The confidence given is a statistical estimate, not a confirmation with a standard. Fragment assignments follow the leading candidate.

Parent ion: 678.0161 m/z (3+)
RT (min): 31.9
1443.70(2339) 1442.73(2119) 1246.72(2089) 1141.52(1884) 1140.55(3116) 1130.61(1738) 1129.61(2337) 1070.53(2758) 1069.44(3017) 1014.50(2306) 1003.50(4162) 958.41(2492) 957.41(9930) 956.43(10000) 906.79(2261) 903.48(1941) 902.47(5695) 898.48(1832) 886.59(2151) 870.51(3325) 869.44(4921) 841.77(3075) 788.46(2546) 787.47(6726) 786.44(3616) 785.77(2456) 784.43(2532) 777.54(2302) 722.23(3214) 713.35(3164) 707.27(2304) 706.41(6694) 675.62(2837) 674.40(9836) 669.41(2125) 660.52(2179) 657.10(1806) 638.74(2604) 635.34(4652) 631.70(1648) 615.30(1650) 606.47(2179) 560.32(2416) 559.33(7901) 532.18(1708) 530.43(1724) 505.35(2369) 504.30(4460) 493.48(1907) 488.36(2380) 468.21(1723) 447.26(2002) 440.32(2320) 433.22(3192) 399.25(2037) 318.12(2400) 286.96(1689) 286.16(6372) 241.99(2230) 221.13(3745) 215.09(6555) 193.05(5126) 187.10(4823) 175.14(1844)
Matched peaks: 175.14 (y1 +R); 488.36 (y4 +AIE); 559.33 (y5 +A); 674.40 (y6 +D); 787.47 (y7 +L); 902.47 (y8 +D); 1003.50 (y9 +T); 1246.72 (y11 +DQ); 1442.73 (y13 +PV); 722.23 (y13 2+); 785.77 (y14 2+ +K); 906.79 (y16 2+ +LQ); 221.13 (b2 +GY); 786.44 (b7); 399.25 (y3-H2O); 493.48 (y9-H2O 2+); 669.41 (b6-H2O); 193.05 (a2); 560.32 (y5 isotope); 788.46 (y7 isotope); 903.48 (y8 isotope); 1443.70 (y13 isotope)
Likeliest peptide: GYLQKPVDQTDLDAAIER
How sure: almost certain, 99%
Could also be: none in contention
PTMs: none; Calculated mass: 2031.0273 Da; Explained intensity: 37%; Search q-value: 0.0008; Neutral mass: 2031.026 Da; Stretches of unproven order: G1-Y2, L3-Q4, P6-V7, D8-Q9, A15-E17

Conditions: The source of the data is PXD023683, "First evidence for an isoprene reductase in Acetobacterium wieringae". Sample conditions: organism: enrichment culture (Acetobacterium wieringae and Comamonas sp.); material: cells; medium: H2/bicarbonate minimal medium; treatment: no isoprene; time: 10 days. Protein cleavage by trypsin. Fragmentation was carried out by HCD, with Orbitrap Fusion Lumos as the instrument. Fragment m/z values are accurate only to about 0.5.